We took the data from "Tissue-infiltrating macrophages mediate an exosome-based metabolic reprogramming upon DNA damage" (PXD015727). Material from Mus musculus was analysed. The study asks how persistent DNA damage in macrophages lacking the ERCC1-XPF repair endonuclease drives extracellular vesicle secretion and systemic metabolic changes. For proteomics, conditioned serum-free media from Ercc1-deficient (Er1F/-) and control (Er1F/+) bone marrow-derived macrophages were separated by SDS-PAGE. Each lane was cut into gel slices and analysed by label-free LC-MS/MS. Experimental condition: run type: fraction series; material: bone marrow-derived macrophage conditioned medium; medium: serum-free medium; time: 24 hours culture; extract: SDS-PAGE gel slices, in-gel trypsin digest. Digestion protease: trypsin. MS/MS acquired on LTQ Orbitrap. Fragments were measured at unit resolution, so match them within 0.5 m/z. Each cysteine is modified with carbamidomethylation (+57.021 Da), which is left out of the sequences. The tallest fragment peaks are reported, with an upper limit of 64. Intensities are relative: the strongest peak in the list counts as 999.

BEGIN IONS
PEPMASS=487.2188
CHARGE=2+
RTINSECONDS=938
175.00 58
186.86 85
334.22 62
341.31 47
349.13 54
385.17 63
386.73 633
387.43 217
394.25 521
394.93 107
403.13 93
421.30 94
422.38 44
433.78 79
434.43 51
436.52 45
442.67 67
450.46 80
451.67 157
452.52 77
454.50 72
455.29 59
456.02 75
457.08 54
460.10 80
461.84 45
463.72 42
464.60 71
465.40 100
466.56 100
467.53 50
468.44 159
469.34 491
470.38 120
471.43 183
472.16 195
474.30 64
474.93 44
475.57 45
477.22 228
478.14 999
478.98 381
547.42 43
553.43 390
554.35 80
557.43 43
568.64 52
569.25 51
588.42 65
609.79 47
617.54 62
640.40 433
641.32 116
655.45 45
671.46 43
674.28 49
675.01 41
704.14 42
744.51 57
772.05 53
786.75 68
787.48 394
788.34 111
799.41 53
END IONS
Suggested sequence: ADFSGM(ox)TTK
Conf.: very strong, 99%
Runners-up: none
PTMs: oxidation on M6
Formula: C40H64N10O16S
Monoisotopic mass: 972.4222 Da
Intensity explained: 28%
Bond coverage: 4 of 8
Organism: Mus musculus
Residues whose order the peaks leave open: G5-K9
Ion assignments:
  553.43 y5
  640.40 y6
  787.48 y7
  394.25 y7²⁺
  451.67 y8²⁺
  334.22 b3
  421.30 b4
  403.13 b4-H2O
  554.35 y5 isotope
  641.32 y6 isotope
  788.34 y7 isotope